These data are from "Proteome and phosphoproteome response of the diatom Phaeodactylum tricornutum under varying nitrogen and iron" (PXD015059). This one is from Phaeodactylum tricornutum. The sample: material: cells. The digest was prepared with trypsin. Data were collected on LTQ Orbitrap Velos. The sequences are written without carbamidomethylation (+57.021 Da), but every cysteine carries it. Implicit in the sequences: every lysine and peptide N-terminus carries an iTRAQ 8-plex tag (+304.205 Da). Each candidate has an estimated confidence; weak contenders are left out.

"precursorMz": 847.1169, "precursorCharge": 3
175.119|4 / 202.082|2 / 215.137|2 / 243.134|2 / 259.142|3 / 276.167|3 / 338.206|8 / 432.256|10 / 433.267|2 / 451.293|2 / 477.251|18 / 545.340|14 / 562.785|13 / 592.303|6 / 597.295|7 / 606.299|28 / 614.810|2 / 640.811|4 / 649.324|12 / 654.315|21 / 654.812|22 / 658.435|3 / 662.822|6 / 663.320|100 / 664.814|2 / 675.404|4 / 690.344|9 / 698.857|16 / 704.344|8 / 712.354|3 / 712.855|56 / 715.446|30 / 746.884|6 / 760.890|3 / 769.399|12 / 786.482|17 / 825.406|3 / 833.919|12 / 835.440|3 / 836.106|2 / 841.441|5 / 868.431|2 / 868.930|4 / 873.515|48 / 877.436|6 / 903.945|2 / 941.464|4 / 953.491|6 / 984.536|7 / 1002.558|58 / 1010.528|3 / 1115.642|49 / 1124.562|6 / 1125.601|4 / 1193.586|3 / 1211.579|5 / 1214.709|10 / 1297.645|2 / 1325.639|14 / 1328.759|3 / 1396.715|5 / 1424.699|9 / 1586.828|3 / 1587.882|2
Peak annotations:
175.119 → y1 +R
276.167 → y2 +T
432.256 → y4 +GV
545.340 → y5 +L
715.446 → y7 +GI
786.482 → y8 +A
873.515 → y9 +S
1002.558 → y10 +E
1115.642 → y11 +I
1214.709 → y12 +V
1328.759 → y13 +N
675.404 → b3 +RVD
338.206 → b3^2+
953.491 → b5 +YD
477.251 → b5^2+
1010.528 → b6 +G
1124.562 → b7 +N
562.785 → b7^2+
606.299 → b8^2+ +S
1325.639 → b9 +N
663.320 → b9^2+
1424.699 → b10 +V
712.855 → b10^2+
769.399 → b11^2+ +I
833.919 → b12^2+ +E
877.436 → b13^2+ +S
941.464 → b15^2+ +AG
259.142 → y2-NH3
1193.586 → b8-H2O
597.295 → b8-H2O^2+
654.315 → b9-H2O^2+
654.812 → b9-NH3^2+
704.344 → b10-NH3^2+
760.890 → b11-NH3^2+
825.406 → b12-NH3^2+
868.431 → b13-H2O^2+
868.930 → b13-NH3^2+
903.945 → b14-H2O^2+
1297.645 → a9
1396.715 → a10
841.441 → precursor-NH3^3+
202.082 → internal NS
215.137 → internal IE-CO
243.134 → internal IE
Best match: RVDYDGNSNVIESAGILGVTR, 0.99
Modifications: only the fixed ones; Molecular formula: C101[13C]7H179N32[15N]O37; Matched intensity: 87%; Bond coverage: 16 of 20; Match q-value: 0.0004; Protein match: NAD(P)-binding domain-containing protein (PHATRDRAFT_26382, B7FVE3); Protein positions: 126-146; Protein's organism: Phaeodactylum tricornutum; Neutral mass: 2538.329 Da